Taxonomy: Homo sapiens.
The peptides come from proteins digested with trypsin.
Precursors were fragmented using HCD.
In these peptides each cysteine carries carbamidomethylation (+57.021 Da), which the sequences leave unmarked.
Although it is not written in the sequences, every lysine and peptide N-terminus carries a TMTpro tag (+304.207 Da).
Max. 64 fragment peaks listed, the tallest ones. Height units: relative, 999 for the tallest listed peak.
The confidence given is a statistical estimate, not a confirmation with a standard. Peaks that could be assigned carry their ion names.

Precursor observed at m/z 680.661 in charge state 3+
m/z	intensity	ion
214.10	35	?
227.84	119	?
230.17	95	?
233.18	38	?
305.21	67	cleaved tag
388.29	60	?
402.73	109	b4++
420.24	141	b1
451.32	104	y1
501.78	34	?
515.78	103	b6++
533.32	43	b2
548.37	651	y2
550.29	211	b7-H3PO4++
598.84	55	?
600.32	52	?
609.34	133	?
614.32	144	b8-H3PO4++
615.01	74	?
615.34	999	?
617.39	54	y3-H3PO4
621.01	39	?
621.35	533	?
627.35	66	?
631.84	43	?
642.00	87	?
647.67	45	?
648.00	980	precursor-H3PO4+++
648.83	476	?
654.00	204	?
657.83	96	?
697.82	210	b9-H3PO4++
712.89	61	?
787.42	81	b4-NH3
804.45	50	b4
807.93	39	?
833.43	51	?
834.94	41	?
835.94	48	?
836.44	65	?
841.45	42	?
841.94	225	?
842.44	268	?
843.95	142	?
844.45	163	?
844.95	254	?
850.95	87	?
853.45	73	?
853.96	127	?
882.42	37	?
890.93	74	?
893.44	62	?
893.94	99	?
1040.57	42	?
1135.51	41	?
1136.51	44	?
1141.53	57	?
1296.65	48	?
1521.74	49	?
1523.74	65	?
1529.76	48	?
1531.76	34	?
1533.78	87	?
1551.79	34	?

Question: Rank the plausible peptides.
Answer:
1. DLDRPES(+79.97)QS(+79.97)PK	0.99